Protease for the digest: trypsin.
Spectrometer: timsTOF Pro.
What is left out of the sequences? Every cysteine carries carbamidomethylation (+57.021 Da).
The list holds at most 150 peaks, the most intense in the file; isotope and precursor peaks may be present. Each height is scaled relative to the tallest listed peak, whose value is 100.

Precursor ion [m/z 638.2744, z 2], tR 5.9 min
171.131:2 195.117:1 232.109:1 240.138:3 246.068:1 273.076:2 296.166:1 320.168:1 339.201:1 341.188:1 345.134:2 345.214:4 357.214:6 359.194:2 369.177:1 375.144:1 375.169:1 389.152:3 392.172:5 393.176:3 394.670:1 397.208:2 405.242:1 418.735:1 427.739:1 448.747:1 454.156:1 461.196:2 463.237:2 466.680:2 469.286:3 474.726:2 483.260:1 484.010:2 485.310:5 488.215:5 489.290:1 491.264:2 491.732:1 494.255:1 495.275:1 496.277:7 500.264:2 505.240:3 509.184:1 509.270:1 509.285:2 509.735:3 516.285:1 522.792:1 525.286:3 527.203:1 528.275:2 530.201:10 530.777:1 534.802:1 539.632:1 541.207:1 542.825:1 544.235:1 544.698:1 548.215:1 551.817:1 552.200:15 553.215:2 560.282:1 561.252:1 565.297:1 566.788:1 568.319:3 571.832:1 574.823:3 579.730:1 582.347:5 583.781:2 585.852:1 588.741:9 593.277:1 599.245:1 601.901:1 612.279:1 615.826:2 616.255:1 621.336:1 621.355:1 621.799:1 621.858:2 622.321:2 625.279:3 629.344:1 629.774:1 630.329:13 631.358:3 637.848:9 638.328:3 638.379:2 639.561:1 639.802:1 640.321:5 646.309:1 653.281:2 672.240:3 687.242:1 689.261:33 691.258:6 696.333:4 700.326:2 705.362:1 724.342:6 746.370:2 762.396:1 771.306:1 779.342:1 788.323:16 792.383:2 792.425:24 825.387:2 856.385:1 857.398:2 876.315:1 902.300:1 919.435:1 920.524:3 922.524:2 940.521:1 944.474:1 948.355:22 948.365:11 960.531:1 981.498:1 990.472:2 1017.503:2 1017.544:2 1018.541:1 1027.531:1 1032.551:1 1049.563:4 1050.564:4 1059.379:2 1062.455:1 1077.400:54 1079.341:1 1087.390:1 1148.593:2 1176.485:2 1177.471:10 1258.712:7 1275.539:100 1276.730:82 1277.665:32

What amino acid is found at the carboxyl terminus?
Arginine [R].

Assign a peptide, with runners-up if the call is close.
- VVECVHCGCR: 0.99

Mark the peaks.
392.17 [y3], 552.20 [y4], 689.26 [y5], 345.13 [y5²⁺], 788.32 [y6], 394.67 [y6²⁺], 948.36 [y7], 1077.40 [y8], 1176.49 [y9], 588.74 [y9²⁺], 488.22 [b4], 724.34 [b6], 375.14 [y3-NH3], 672.24 [y5-NH3], 771.31 [y6-NH3], 1059.38 [y8-H2O], 530.20 [y8-H2O²⁺], 579.73 [y9-H2O²⁺], 1275.54 [p], 393.18 [y3+i]
Looks chimeric with: KVEKPQGSYIK, 2+, precursor 638.87. Ions: 357.21 [b3], 485.31 [b4], 792.43 [y7], 920.52 [y8], 1049.56 [y9]